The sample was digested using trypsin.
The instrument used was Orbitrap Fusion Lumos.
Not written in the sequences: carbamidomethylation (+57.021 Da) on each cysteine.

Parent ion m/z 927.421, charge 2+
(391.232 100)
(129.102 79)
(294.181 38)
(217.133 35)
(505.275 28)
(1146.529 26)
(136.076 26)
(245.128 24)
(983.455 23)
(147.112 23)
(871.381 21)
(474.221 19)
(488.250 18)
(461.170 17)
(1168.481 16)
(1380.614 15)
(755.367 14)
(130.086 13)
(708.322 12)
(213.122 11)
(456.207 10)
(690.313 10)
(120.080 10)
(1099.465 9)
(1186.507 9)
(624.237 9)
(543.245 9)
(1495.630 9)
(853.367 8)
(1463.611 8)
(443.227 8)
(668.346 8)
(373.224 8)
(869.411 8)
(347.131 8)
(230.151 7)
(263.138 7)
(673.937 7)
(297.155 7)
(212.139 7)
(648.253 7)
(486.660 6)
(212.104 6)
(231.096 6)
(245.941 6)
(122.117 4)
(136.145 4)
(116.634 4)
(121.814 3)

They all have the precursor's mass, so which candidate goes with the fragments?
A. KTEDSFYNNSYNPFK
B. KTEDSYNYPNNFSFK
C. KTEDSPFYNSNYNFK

A, KTEDSFYNNSYNPFK. A count of matched b and y ions gives 18 for A, 6 for B and 6 for C.

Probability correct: 0.99
Interpreted peaks: 120.080 [imm F], 129.102 [y1-H2O], 130.086 [y1-NH3], 136.076 [imm Y], 147.112 [y1], 212.104 [int NP], 212.139 [b2-H2O], 213.122 [b2-NH3], 217.133 [int PF-CO], 230.151 [b2], 231.096 [int TE], 245.128 [int PF], 294.181 [y2], 373.224 [y3-H2O], 391.232 [y3], 456.207 [b4-H2O], 474.221 [b4], 488.250 [y4-NH3], 505.275 [y4], 543.245 [b5-H2O], 668.346 [y5], 690.313 [b6-H2O], 708.322 [b6], 755.367 [y6], 853.367 [b7-H2O], 869.411 [y7], 871.381 [b7], 983.455 [y8], 1099.465 [b9], 1146.529 [y9], 1168.481 [b10-H2O], 1186.507 [b10], 1380.614 [y11], 1463.611 [b12], 1495.630 [y12]